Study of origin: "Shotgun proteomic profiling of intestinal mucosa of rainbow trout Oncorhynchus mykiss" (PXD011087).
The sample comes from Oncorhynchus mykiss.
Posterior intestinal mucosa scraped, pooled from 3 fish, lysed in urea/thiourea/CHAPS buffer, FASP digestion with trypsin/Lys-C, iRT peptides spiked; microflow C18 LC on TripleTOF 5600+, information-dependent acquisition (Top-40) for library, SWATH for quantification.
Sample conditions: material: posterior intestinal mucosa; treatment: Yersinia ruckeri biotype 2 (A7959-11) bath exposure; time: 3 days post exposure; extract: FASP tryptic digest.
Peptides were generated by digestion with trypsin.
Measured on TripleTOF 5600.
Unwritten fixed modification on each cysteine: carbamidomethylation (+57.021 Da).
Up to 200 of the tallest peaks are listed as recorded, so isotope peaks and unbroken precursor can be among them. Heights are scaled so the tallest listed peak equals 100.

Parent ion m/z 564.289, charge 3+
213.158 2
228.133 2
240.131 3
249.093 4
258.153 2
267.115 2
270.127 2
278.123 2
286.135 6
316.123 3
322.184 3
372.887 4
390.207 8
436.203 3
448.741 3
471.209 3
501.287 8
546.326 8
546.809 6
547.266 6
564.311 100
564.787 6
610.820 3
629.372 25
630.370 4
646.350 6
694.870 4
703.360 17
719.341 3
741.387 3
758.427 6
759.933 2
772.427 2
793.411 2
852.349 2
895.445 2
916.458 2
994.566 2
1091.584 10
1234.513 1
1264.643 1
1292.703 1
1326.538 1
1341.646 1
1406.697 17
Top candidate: DGINAEPVHEPATGRK (prob. 90%)
Bond coverage: 6 of 15
Measured neutral mass: 1689.845 Da
Identified fragments:
629.372,y_6
758.427,y_7
1091.584,y_10
610.820,y_11²⁺
646.350,y_12²⁺
703.360,y_13²⁺
286.135,b_3
471.209,b_5
258.153,y_5-NH3²⁺
741.387,y_7-NH3
630.370,y_6 iso1